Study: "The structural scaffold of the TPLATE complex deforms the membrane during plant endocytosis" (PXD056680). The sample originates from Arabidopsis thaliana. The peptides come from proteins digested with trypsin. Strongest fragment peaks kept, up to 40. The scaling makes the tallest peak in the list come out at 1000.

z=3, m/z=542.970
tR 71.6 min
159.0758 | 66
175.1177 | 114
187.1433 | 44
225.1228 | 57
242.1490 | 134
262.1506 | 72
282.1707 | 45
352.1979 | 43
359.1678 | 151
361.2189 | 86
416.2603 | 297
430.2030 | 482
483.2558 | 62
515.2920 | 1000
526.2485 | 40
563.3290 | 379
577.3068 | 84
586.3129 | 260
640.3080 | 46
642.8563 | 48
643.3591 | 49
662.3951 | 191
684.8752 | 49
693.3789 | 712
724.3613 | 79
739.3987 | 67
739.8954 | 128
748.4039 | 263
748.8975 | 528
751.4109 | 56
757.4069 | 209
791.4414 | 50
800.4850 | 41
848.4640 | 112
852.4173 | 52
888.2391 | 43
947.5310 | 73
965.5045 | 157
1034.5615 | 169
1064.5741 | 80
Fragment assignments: 175.12 [y1 +R]; 416.26 [y4 +GAI]; 563.33 [y5 +F]; 282.17 [y5++]; 662.40 [y6 +V]; 848.46 [y7 +E[Carbamidomethyl]]; 947.53 [y8 +V]; 1034.56 [y9 +S]; 586.31 [y10++ +H]; 642.86 [y11++ +I]; 693.38 [y12++ +T]; 757.41 [y13++ +Q]; 242.15 [b2 +IQ]; 965.50 [b8]; 483.26 [b8++]; 1064.57 [b9 +V]; 577.31 [y10-H2O++]; 748.40 [y13-H2O++]; 748.90 [y13-NH3++]; 225.12 [b2-NH3]; 352.20 [TIH internal]; 643.36 [y11++ iso1]
Best hit: IQTIHSVE[Carbamidomethyl]VFGAIR (leaning)